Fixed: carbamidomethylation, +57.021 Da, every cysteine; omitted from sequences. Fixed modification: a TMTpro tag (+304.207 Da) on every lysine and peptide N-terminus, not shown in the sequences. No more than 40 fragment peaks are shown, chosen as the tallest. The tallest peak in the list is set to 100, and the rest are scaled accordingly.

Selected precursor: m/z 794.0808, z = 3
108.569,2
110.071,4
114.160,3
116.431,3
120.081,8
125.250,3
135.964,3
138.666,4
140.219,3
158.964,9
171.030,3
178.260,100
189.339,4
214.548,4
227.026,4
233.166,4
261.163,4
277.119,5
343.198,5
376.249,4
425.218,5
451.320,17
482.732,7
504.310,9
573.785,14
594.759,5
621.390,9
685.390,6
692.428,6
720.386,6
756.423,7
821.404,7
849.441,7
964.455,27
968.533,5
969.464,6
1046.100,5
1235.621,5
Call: AQSEEDLSALFEASM(ox)K (confidence 99%)
Explained intensity: 34%; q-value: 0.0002; Protein: Hydroxyacid-oxoacid transhydrogenase, mitochondrial (Adhfe1, Q8R0N6); Protein positions: 448-463; Measured neutral mass: 2379.221 Da; Order not shown by the fragments: S3-E4, E5-D6, L7-A9, L10-E12, S14-M15
Fragment matches:
108.569,2 ?
110.071,4 ?
114.160,3 ?
116.431,3 ?
120.081,8 imm F
125.250,3 ?
135.964,3 ?
138.666,4 ?
140.219,3 ?
158.964,9 ?
171.030,3 ?
178.260,100 ?
189.339,4 ?
214.548,4 ?
227.026,4 ?
233.166,4 ?
261.163,4 ?
277.119,5 ?
343.198,5 y3^2
376.249,4 b1
425.218,5 ?
451.320,17 y1
482.732,7 ?
504.310,9 b2
573.785,14 ?
594.759,5 ?
621.390,9 y3-64
685.390,6 y3
692.428,6 y4-64
720.386,6 b4
756.423,7 y4
821.404,7 ?
849.441,7 ?
964.455,27 b6
968.533,5 y6-64
969.464,6 ?
1046.100,5 ?
1235.621,5 b9

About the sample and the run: The sample material stems from Mus musculus. Experimental condition: material: heart. The protease here was trypsin. Which instrument and fragmentation? Orbitrap Fusion Lumos and HCD.